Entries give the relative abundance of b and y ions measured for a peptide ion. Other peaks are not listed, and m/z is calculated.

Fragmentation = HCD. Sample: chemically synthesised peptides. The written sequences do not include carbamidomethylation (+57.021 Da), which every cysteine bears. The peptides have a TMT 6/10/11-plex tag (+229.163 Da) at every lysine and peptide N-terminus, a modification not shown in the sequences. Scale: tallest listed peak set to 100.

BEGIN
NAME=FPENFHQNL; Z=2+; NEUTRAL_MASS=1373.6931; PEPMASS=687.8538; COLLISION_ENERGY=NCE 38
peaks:
- 132.102/6 "y1"
- 246.145/4 "y2"
- 374.203/4 "y3"
- 377.239/68 "b1"
- 474.291/3 "b2"
- 501.256/27 "b6(2+)"
- 511.262/10 "y4"
- 565.285/24 "b7(2+)"
- 603.334/26 "b3"
- 622.307/6 "b8(2+)"
- 717.377/98 "b4"
- 772.374/1 "y6"
- 864.445/100 "b5"
- 998.469/3 "y8"
- 1001.504/13 "b6"
END

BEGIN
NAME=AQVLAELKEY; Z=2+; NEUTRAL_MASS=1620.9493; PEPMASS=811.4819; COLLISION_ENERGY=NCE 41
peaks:
- 301.207/52 "b1"
- 429.266/100 "b2"
- 528.334/66 "b3"
- 641.418/58 "b4"
- 656.424/12 "b8(2+)"
- 668.382/27 "y3"
- 712.456/44 "b5"
- 720.945/7 "b9(2+)"
- 781.466/23 "y4"
- 841.498/57 "b6"
- 910.508/16 "y5"
- 954.582/20 "b7"
- 981.545/24 "y6"
- 1094.630/19 "y7"
- 1193.698/7 "y8"
- 1321.756/3 "y9"
END

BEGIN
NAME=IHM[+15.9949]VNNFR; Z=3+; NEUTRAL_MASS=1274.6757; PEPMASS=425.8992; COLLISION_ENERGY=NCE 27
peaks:
- 175.119/11 "y1"
- 240.660/75 "b2(2+)"
- 275.640/2 "y4(2+)"
- 314.178/100 "b3(2+)"
- 322.187/8 "y2"
- 325.174/3 "y5(2+)"
- 343.254/32 "b1"
- 363.712/12 "b4(2+)"
- 398.692/10 "y6(2+)"
- 420.734/10 "b5(2+)"
- 436.230/23 "y3"
- 467.222/5 "y7(2+)"
- 477.755/5 "b6(2+)"
- 480.313/93 "b2"
- 550.273/97 "y4"
- 627.349/5 "b3"
- 649.342/49 "y5"
- 796.377/6 "y6"
END

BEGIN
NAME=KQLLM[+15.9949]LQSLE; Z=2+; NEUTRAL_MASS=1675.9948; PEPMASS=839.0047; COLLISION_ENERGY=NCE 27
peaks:
- 148.060/3 "y1"
- 261.145/4 "y2"
- 348.177/3 "y3"
- 476.235/6 "y4"
- 544.849/18 "b5(2+)"
- 587.428/7 "b1"
- 589.319/3 "y5"
- 601.391/25 "b6(2+)"
- 665.420/100 "b7(2+)"
- 708.936/86 "b8(2+)"
- 715.487/4 "b2"
- 736.355/2 "y6"
- 765.478/65 "b9(2+)"
- 828.571/7 "b3"
- 941.655/10 "b4"
- 1088.690/6 "b5"
- 1201.774/6 "b6"
- 1329.833/4 "b7"
- 1416.865/1 "b8"
END

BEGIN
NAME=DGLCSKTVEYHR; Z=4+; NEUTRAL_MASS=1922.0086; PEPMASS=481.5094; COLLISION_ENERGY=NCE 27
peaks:
- 156.593/2 "y2(2+)"
- 175.119/15 "y1"
- 238.124/8 "y3(2+)"
- 302.646/5 "y4(2+)"
- 312.178/9 "y2"
- 345.197/4 "b1"
- 352.180/7 "y5(2+)"
- 402.219/53 "b2"
- 402.704/8 "y6(2+)"
- 416.901/1 "y8(3+)"
- 470.245/7 "y9(3+)"
- 475.241/38 "y3"
- 515.303/83 "b3"
- 560.315/62 "b6(2+)"
- 581.333/19 "y7(2+)"
- 583.640/2 "b11(3+)"
- 604.284/100 "y4"
- 610.839/50 "b7(2+)"
- 624.849/52 "y8(2+)"
- 660.373/11 "b8(2+)"
- 675.333/8 "b4"
- 703.352/22 "y5"
- 704.864/20 "y9(2+)"
- 724.895/8 "b9(2+)"
- 804.400/22 "y6"
- 806.426/4 "b10(2+)"
END

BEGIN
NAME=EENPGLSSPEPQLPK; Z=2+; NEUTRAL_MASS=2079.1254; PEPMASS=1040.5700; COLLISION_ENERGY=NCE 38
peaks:
- 359.213/16 "b1"
- 376.276/12 "y1"
- 473.328/100 "y2"
- 488.255/23 "b2"
- 586.413/12 "y3"
- 602.298/34 "b3"
- 699.351/3 "b4"
- 714.471/1 "y4"
- 756.373/14 "b5"
- 811.524/23 "y5"
- 869.457/12 "b6"
- 956.489/8 "b7"
- 1037.619/5 "y7"
- 1043.521/9 "b8"
- 1124.651/2 "y8"
- 1211.683/2 "y9"
- 1269.616/6 "b10"
- 1478.842/1 "y12"
- 1494.727/1 "b12"
END

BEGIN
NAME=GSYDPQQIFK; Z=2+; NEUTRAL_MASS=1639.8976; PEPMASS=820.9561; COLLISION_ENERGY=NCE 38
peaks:
- 287.192/7 "b1"
- 374.224/13 "b2"
- 376.276/24 "y1"
- 523.344/25 "y2"
- 537.287/9 "b3"
- 636.428/11 "y3"
- 652.314/100 "b4"
- 749.367/2 "b5"
- 764.487/7 "y4"
- 877.425/6 "b6"
- 892.545/2 "y5"
- 989.598/34 "y6"
- 1005.484/10 "b7"
- 1104.625/2 "y7"
- 1118.568/4 "b8"
- 1265.636/2 "b9"
END

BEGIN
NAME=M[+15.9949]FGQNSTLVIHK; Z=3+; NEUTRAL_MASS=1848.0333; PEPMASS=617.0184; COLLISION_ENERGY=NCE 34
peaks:
- 257.171/46 "y2(2+)"
- 313.713/25 "y3(2+)"
- 363.247/11 "y4(2+)"
- 376.276/64 "y1"
- 377.206/5 "b1"
- 419.789/8 "y5(2+)"
- 470.313/3 "y6(2+)"
- 513.335/100 "y2"
- 524.274/5 "b2"
- 581.295/4 "b3"
- 626.419/55 "y3"
- 709.354/11 "b4"
- 725.487/31 "y4"
- 736.925/2 "y11(2+)"
- 823.397/8 "b5"
- 838.571/10 "y5"
- 910.429/4 "b6"
- 939.619/3 "y6"
- 1011.477/14 "b7"
- 1124.561/13 "b8"
- 1223.629/8 "b9"
- 1336.713/3 "b10"
END

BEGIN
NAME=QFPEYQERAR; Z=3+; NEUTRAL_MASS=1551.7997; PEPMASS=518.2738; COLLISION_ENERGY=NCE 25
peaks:
- 120.081/2 "immonium F"
- 175.119/12 "y1"
- 201.632/24 "y3(2+)"
- 246.156/4 "y2"
- 330.183/2 "y5(2+)"
- 358.229/11 "b1"
- 411.714/100 "y6(2+)"
- 505.297/27 "b2"
- 524.762/5 "y8(2+)"
- 531.300/2 "y4"
- 598.296/10 "y9(2+)"
- 654.333/6 "b8(2+)"
- 659.358/2 "y5"
- 689.851/16 "b9(2+)"
- 731.393/56 "b4"
- 822.422/2 "y6"
- 894.456/4 "b5"
- 1151.557/7 "b7"
END